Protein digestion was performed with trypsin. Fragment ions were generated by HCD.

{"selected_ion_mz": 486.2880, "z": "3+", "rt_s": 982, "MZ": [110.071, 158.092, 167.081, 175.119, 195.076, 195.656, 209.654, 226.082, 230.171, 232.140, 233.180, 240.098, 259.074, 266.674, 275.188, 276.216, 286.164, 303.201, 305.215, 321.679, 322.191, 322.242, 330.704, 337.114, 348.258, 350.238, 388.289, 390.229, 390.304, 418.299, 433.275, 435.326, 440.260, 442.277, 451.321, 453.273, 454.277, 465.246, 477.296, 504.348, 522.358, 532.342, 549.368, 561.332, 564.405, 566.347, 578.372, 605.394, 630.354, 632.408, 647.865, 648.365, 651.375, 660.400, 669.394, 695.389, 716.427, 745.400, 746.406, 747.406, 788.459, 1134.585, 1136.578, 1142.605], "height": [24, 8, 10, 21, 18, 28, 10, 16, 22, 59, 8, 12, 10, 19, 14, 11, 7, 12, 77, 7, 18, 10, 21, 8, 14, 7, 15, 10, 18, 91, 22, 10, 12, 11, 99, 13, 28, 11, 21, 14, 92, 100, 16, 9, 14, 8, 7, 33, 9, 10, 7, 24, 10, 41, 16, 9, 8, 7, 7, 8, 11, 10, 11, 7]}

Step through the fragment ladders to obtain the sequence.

A neutral mass of 1455.842 Da follows from the precursor at m/z 486.2880 with charge 3+.

Start at 19.018 (water plus a proton) and follow the y series from the C-terminus:
y1 451.321: +432.303 = K(+304.21)
y2 522.358: +71.037 = A
y3 669.394: +147.036 = M(+15.99)
Last y -> MH+ (whole peptide): 787.46 = a gap, not read here

The b ions, taken from the N-terminus, build up from a proton (1.007):
b1 418.299: +417.292 = L/I with the terminal +304.21
b2 532.342: +114.043 = N
b3 660.400: +128.058 = Q
b4 788.459: +128.059 = Q
Difference between MH+ less water and the last b ion: 650.38 = a gap, not read here

Match: (tmtpro)-LNQQM(ox)AK(tmtpro), calculated mass 1455.836 Da. The ladders do not distinguish L from I.

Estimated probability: 99%
Identified fragments: whole tag = 305.22; a1 = 390.30; b1 = 418.30; y1 = 451.32; a2 = 504.35; y2 = 522.36; b2 = 532.34; y3-64 = 605.39; a3 = 632.41; b3 = 660.40; y3 = 669.39; b4 = 788.46